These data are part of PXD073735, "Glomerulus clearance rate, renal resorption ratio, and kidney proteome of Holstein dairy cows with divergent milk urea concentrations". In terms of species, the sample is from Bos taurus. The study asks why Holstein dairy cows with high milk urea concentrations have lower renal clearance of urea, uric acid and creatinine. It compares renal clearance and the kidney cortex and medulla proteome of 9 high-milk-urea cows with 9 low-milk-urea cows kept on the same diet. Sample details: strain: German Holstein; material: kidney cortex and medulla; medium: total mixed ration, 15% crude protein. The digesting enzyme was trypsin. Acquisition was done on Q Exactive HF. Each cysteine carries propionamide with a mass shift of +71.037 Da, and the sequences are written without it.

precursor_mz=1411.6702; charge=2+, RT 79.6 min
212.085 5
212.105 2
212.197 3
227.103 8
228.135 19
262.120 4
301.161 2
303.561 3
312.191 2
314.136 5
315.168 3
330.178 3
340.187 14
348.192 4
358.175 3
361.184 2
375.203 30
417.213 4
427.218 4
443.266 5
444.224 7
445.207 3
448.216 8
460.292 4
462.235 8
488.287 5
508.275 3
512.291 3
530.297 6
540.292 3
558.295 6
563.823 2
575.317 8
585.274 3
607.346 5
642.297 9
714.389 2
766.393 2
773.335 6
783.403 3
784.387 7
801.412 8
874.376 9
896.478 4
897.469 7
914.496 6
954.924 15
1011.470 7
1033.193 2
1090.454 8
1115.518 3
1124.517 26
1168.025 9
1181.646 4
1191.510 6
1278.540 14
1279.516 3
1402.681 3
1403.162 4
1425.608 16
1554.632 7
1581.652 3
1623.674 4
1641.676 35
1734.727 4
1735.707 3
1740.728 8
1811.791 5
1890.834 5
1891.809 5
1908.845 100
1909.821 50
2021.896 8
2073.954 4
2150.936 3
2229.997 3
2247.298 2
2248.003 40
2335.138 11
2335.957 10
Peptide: LNFLSPELPAVSEFSTSETMGHSADR (almost certain)
PTMs: none | Formula: C122H188N32O43S | Explained intensity: 78% | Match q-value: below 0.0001 | From protein: Trifunctional enzyme subunit beta, mitochondrial (HADHB, O46629) | Location: 205-230 | Protein's organism: Bos taurus | Observed mass: 2821.326 Da | Stretches of unproven order: L1-N2, S17-E18, A24-R26
Assignments:
227.103,PE internal
228.135,b2
262.120,NF internal
314.136,SPE internal
330.178,FLS-18 internal
340.187,PEL internal
348.192,FLS internal
358.175,b3-17
361.184,y3
375.203,b3
427.218,LSPE internal
448.216,y4
460.292,a4
462.235,NFLS internal
488.287,b4
508.275,PELPA internal
558.295,b5-17
575.317,b5
585.274,y5
607.346,PELPAV internal
642.297,y6
773.335,y7
783.403,b7-18
784.387,b7-17
801.412,b7
874.376,y8
896.478,b8-18
897.469,b8-17
914.496,b8
954.924,y18^2
1011.470,y19^2
1090.454,y10
1115.518,y21-18^2
1124.517,y21^2
1168.025,y22^2
1181.646,b11
1191.510,y11
1278.540,y12
1402.681,parent-18^2
1403.162,parent-17^2
1425.608,y13
1554.632,y14
1623.674,y15-18
1641.676,y15
1740.728,y16
1811.791,y17
1890.834,y18-18
1891.809,y18-17
1908.845,y18
2021.896,y19
2150.936,y20
2229.997,y21-18
2248.003,y21